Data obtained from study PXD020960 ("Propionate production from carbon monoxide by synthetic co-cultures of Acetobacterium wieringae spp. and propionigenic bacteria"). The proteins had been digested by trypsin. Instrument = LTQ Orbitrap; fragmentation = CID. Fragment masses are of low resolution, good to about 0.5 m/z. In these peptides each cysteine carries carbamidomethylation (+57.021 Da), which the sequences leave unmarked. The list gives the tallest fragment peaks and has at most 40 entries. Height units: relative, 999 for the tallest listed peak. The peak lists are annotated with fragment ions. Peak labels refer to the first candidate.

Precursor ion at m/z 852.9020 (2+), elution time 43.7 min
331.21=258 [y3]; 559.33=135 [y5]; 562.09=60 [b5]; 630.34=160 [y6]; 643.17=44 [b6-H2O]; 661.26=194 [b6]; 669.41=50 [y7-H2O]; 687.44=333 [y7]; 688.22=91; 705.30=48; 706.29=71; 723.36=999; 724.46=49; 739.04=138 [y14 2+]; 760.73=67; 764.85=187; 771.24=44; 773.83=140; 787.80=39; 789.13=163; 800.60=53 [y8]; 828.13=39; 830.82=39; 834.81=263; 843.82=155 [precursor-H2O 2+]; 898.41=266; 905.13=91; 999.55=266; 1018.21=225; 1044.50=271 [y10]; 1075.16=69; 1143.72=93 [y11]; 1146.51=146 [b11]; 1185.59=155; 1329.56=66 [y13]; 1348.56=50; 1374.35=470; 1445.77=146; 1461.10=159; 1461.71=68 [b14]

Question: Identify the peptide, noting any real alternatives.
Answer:
- DIM[Oxidation]DAVDEIGADISPK, high